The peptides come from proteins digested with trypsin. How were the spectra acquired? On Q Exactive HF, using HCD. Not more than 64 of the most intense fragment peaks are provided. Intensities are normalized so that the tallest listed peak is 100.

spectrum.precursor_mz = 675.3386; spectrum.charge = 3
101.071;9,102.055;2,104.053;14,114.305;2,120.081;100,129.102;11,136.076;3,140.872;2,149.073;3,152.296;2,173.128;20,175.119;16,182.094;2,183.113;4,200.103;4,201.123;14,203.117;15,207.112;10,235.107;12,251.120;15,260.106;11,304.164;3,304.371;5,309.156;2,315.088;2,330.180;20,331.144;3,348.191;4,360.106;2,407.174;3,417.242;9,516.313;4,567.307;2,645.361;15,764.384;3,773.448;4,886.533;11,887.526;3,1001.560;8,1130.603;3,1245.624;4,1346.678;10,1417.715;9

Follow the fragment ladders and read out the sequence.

Precursor m/z 675.3386 at 3+ works out to 2022.994 Da neutral mass.

In the y series, reading runs from the C-terminus and begins at water plus a proton (19.018):
y1 175.119: +156.101 = R
y2 304.164: +129.045 = E
y3 417.242: +113.078 = L/I
y4 516.313: +99.071 = V
y5 645.361: +129.048 = E
y6 773.448: +128.087 = K
y7 886.533: +113.085 = L/I
y8 1001.560: +115.027 = D
y9 1130.603: +129.043 = E
y10 1245.624: +115.021 = D
y11 1346.678: +101.054 = T
y12 1417.715: +71.037 = A
Intact peptide (MH+) less the final y ion: 606.29 = an unread stretch

b ions: N-terminus first, starting mass one proton (1.007):
b2 201.123: +200.116 = a gap that may be L/I + S, or T + V (this step gives no order)
b3 348.191: +147.068 = F

Across the two ladders, b 348.191 to the complement of y 1417.715: 259.10 = a gap that may be C + R, or M + Q (this step gives no order)

Reading, N- to C-terminus: {200.116}F{259.10}ATDEDLKEVLER (unresolved stretches are given as masses). I and L are not distinguished.

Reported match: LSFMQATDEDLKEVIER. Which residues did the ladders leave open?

The gap of 200.116 is LS, calculated 200.116.
The gap of 259.10 is MQ, calculated 259.099.
Peptide mass: 2022.993 Da (calculated).

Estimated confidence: very high, 99%
Matched peaks:
120.08  immonium F
173.13  a2
330.18  b3-H2O
175.12  y1
645.36  y5
104.05  immonium M
201.12  b2
235.11  internal SF
260.11  internal MQ
886.53  y7
1346.68  y11
207.11  internal SF-CO
1417.72  y12
101.07  immonium Q
417.24  y3
1001.56  y8
516.31  y4
773.45  y6
1245.62  y10
183.11  b2-H2O
348.19  b3
200.10  internal QA
764.38  y13-H2O++
1130.60  y9
407.17  internal FMQ
304.16  y2
331.14  internal MQA
102.06  immonium E